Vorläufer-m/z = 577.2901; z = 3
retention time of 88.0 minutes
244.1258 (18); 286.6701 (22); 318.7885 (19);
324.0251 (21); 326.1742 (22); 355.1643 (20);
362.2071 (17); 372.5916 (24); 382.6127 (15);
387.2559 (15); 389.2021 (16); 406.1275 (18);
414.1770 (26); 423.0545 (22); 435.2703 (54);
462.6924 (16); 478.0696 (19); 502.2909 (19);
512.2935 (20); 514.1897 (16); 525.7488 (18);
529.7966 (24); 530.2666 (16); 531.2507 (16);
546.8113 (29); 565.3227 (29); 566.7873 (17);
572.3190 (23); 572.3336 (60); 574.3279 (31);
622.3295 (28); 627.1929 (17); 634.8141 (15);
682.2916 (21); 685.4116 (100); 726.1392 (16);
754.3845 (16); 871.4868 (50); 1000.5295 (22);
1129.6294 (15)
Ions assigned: 435.2703 (y3 +FIR), 572.3336 (y4 +H), 286.6701 (y4++), 685.4116 (y5 +L), 871.4868 (y6 +W), 1000.5295 (y7 +E), 622.3295 (y9++ +DK)
Best candidate: (pyro)-QIDFDKEWLHFIR - confident, 99%
Elemental formula: C83H116N20O21
Calculated mass: 1728.8624 Da
Intensity explained: 34%
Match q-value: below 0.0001
Neutral mass: 1728.848 Da

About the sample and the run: Proteolytic enzyme: trypsin. Source instrument: timsTOF Pro.